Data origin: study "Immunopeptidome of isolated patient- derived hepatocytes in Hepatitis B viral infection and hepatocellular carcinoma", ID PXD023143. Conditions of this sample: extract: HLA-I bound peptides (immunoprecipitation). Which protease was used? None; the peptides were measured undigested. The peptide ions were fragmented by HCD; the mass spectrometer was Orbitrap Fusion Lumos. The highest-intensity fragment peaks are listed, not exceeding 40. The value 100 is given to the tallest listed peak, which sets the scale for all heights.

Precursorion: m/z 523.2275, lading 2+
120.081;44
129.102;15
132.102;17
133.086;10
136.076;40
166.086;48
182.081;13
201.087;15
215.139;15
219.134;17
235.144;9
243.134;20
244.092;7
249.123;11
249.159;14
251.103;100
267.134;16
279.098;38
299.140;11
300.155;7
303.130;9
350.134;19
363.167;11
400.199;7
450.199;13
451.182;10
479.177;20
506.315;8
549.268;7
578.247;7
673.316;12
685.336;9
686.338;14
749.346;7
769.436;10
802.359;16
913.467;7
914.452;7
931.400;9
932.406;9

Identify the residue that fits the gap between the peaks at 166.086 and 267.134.
The distance between the peaks is 101.048, which fits the residue mass of threonine (T), 101.048.

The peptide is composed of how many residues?
It has 9 residues.

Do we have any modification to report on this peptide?
No.

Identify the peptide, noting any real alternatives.
- DYAEVSNTF (confidence 0.99)

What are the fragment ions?
ion	m/z
F immonium	120.081
Y immonium	136.076
y1	166.086
AE internal	201.087
y2-H2O	249.123
a2	251.103
y2	267.134
b2	279.098
AEV internal	300.155
SNT internal	303.130
b3	350.134
y3-H2O	363.167
y4-H2O	450.199
y4-NH3	451.182
b4	479.177
y5-H2O	549.268
b5	578.247
y7-H2O	749.346

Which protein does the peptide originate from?
DNA-directed RNA polymerase III subunit RPC3 (POLR3C, Q9BUI4), residues 140 to 148.

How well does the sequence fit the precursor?
The theoretical value, m/z 523.2273, yields a relative error of +0.4 ppm.

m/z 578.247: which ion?
The signal at m/z 578.247 corresponds to b5, namely the first 5 residues (DYAEV), charge 1+.